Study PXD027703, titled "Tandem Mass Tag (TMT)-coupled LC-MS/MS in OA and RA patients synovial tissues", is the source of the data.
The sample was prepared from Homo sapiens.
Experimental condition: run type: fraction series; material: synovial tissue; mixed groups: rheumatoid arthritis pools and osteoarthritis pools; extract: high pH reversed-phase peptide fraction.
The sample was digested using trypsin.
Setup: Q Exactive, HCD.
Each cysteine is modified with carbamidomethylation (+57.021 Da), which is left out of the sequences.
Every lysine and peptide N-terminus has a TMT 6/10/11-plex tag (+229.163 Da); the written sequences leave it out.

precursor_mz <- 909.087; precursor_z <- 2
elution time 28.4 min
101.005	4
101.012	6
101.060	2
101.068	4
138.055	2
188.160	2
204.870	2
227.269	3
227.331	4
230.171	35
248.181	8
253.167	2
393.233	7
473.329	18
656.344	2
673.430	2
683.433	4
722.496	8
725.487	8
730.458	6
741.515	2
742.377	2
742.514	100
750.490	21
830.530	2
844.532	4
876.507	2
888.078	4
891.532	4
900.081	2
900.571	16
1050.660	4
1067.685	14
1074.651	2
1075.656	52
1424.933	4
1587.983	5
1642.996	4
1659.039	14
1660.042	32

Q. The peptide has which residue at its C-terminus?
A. Lysine, i.e. K.

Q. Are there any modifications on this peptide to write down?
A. Modifications to report: none.

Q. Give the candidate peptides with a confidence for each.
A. YKPLDLRPK (confidence 98%)

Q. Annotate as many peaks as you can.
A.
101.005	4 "?"
101.012	6 "?"
101.060	2 "?"
101.068	4 "?"
138.055	2 "?"
188.160	2 "?"
204.870	2 "?"
227.269	3 "?"
227.331	4 "?"
230.171	35 "whole tag"
248.181	8 "?"
253.167	2 "?"
393.233	7 "b(1)"
473.329	18 "y(2)"
656.344	2 "?"
673.430	2 "?"
683.433	4 "int KPLD"
722.496	8 "a(2)"
725.487	8 "y(4)-NH3"
730.458	6 "?"
741.515	2 "?"
742.377	2 "?"
742.514	100 "y(4)"
750.490	21 "b(2)"
830.530	2 "?"
844.532	4 "?"
876.507	2 "?"
888.078	4 "?"
891.532	4 "?"
900.081	2 "prec-H2O++"
900.571	16 "prec-NH3++"
1050.660	4 "y(7)-NH3"
1067.685	14 "y(7)"
1074.651	2 "?"
1075.656	52 "b(5)"
1424.933	4 "y(8)"
1587.983	5 "?"
1642.996	4 "?"
1659.039	14 "?"
1660.042	32 "?"

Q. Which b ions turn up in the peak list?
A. b1, b2 and b5.

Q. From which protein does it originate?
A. Large ribosomal subunit protein uL29 (RPL35, P42766), residues 78 to 86.

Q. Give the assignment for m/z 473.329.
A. The annotation at m/z 473.329 is y(2), which stands for the last 2 residues (PK), charge 1+.